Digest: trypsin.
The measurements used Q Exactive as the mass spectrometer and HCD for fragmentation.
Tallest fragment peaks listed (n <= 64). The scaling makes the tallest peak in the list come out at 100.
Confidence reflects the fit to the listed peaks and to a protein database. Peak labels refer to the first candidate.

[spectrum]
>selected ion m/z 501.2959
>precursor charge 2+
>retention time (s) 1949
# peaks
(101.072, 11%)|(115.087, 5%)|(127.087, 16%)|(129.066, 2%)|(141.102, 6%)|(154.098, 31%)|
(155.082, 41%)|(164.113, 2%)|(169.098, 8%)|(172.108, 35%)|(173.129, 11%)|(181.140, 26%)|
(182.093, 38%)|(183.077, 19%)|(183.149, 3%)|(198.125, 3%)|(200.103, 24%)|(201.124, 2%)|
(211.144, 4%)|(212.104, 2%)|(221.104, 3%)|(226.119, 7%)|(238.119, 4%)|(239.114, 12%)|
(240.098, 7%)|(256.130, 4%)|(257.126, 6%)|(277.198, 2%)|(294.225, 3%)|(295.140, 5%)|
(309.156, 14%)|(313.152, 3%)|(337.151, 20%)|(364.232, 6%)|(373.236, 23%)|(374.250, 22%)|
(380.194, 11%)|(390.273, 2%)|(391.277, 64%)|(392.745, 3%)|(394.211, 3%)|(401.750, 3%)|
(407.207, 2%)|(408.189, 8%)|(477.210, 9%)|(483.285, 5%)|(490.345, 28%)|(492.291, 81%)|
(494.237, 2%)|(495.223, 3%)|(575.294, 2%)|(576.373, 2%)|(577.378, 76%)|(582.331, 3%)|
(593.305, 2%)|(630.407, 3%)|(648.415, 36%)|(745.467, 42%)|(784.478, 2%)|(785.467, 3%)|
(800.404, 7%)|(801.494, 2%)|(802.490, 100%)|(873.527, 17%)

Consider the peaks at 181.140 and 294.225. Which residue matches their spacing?
The spacing comes out at 113.085. That corresponds to leucine or isoleucine (L/I), residue mass 113.084.

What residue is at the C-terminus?
Arginine (R)

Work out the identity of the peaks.
181.14 [y(1)], 294.23 [y(2)], 391.28 [y(3)], 490.35 [y(4)], 577.38 [y(5)], 648.42 [y(6)], 745.47 [y(7)], 373.24 [y(7)++], 802.49 [y(8)], 401.75 [y(8)++], 873.53 [y(9)], 200.10 [b(2)], 257.13 [b(3)], 164.11 [y(1)-NH3], 277.20 [y(2)-NH3], 374.25 [y(3)-NH3], 630.41 [y(6)-H2O], 364.23 [y(7)-H2O++], 784.48 [y(8)-H2O], 785.47 [y(8)-NH3], 392.75 [y(8)-H2O++], 182.09 [b(2)-H2O], 183.08 [b(2)-NH3], 239.11 [b(3)-H2O], 240.10 [b(3)-NH3], 337.15 [b(4)-NH3], 407.21 [b(5)-H2O], 408.19 [b(5)-NH3], 494.24 [b(6)-H2O], 495.22 [b(6)-NH3], 593.31 [b(7)-H2O], 101.07 [a(1)], 172.11 [a(2)], 492.29 [precursor-H2O++], 127.09 [int GP-CO], 129.07 [int AG], 141.10 [int PA-CO], 155.08 [int GP], 169.10 [int PA], 183.15 [int PL-CO], 211.14 [int PL], 226.12 [int AGP], 238.12 [int PAS-H2O], 256.13 [int PAS], 313.15 [int GPAS]

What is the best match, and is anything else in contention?
QAGPASVPLR[Label:13C(6)] [99%]

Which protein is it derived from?
Protein disulfide-isomerase A3 (PDIA3, P30101), residues 131 to 140.

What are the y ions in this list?
y1, y2, y3, y4, y5, y6, y7, y8 and y9.

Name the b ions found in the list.
b2 and b3.

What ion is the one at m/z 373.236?
The signal at m/z 373.236 corresponds to y(7)++, namely the last 7 residues (PASVPLR), charge 2+.